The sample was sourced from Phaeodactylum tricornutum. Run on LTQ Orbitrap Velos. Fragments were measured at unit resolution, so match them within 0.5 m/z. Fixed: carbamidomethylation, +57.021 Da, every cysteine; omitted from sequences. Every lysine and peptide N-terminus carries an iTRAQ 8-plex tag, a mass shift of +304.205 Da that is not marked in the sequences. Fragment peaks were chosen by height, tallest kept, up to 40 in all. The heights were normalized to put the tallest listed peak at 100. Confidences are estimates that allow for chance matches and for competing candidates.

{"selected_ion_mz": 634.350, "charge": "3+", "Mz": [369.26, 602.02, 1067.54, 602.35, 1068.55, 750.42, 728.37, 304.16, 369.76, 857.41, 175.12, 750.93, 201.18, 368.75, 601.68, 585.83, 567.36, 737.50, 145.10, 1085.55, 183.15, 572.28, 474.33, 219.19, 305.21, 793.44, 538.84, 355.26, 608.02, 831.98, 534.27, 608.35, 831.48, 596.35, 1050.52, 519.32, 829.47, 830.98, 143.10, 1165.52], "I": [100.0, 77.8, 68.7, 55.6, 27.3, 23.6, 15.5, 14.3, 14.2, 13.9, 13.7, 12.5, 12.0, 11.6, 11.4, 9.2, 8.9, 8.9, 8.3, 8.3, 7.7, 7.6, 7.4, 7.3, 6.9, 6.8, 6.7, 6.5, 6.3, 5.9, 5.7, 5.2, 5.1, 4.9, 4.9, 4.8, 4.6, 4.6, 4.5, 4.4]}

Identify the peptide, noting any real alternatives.
NS(ph)KM(ox)KER
Match probability: 0.98

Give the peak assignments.
y1 = 175.12 | y2 = 304.16 | y3++ = 368.75 | b4-H3PO4++ = 534.27 | precursor-H3PO4+++ = 602.02 | b5-H3PO4++ = 750.42 | b4-H3PO4 = 1067.54 | b4-H3PO4 iso1 = 1068.55 | b4 = 1165.52

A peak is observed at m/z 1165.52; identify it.
At m/z 1165.52: b4, corresponding to the first 4 residues (NSKM), charge 1+.

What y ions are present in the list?
y1, y2 and y3.

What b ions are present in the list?
b4.